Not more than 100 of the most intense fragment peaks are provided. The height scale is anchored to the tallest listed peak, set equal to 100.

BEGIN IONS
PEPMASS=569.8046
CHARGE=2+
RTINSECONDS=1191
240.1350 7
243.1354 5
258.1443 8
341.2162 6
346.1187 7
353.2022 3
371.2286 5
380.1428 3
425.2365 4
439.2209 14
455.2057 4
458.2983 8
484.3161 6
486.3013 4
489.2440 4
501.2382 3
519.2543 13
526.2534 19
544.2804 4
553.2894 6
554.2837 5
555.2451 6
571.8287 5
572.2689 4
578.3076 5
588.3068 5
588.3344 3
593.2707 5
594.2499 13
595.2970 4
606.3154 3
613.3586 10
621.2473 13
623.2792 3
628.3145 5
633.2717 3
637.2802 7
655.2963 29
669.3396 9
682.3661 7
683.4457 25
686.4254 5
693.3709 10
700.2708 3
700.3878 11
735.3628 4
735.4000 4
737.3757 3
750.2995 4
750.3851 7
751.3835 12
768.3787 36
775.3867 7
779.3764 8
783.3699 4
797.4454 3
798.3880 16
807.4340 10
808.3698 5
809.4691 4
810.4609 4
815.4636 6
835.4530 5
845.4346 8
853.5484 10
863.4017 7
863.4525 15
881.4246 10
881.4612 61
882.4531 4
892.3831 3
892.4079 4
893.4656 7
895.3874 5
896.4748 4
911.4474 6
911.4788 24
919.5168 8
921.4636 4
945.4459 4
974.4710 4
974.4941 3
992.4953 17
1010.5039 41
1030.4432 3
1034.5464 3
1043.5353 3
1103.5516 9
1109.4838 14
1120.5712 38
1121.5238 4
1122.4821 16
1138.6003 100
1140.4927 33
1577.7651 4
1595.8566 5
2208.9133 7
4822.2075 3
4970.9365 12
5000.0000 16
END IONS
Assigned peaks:
* 240.1350 = b2-H2O
* 258.1443 = b2
* 371.2286 = b3
* 380.1428 = ESY internal
* 439.2209 = y3
* 484.3161 = b4
* 526.2534 = y4
* 613.3586 = b5
* 637.2802 = y5-H2O
* 655.2963 = y5
* 700.3878 = b6
* 768.3787 = y6
* 835.4530 = a7
* 845.4346 = b7-H2O
* 863.4525 = b7
* 881.4612 = y7
* 974.4941 = b8-H2O
* 992.4953 = b8
* 1010.5039 = y8
* 1138.6003 = p
Candidate sequences:
#1 KELLESYEK 0.99
PTMs: none; Theoretical neutral mass: 1137.5918 Da; Mass error: +2.5 ppm; Share of listed intensity explained: 41%; Bonds covered: 8 of 8; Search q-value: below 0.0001; Precursor neutral mass: 1137.595 Da; Order not shown by the fragments: none

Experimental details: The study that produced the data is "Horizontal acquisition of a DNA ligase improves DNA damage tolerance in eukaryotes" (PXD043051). Biological source: Adineta vaga. Sample details: material: whole animal soluble protein extract. Protein digestion was performed with trypsin. Acquisition instrument: timsTOF Pro.